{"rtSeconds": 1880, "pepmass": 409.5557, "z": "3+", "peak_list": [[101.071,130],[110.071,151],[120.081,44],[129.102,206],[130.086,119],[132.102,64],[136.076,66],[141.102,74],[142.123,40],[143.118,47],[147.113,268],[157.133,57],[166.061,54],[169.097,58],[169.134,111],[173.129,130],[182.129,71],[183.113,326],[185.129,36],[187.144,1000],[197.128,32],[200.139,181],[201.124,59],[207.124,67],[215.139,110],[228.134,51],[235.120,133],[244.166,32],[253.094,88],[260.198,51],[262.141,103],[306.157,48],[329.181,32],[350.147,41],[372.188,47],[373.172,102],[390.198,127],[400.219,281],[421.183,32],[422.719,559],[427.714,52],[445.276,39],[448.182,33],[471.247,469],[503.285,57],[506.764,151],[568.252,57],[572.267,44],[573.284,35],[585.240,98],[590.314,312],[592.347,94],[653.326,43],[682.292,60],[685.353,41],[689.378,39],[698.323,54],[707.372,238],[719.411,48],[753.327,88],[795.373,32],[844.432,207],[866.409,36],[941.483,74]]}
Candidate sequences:
#1 TLAPHDFANIK, probability 99%
Modified residues: none | Cleavages seen: 8 of 10 | From protein: Coatomer subunit beta (COPB1, P53618) | Species: Homo sapiens | Specificity: one end was not made by the enzyme | Order taken from the database: T1-L2, A8-N9
Annotation:
147.113,y1
260.198,y2
445.276,y4
592.347,y5
707.372,y6
844.432,y7
422.719,y7++
941.483,y8
471.247,y8++
506.764,y9++
215.139,b2
129.102,y1-H2O
130.086,y1-NH3
197.128,b2-H2O
187.144,a2
141.102,internal-AP-CO
157.133,internal-LA-CO
169.097,internal-AP
185.129,internal-LA
200.139,internal-NI-CO
207.124,internal-PH-CO
228.134,internal-NI
235.120,internal-PH
253.094,internal-HD
306.157,internal-APH
350.147,internal-PHD
421.183,internal-APHD
448.182,internal-DFAN
568.252,internal-PHDFA
682.292,internal-PHDFAN
110.071,H immonium
120.081,F immonium

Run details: Source species: Homo sapiens. Proteins were subjected to digestion with trypsin. Tandem mass spectra were obtained on LTQ Orbitrap Elite by means of HCD fragmentation.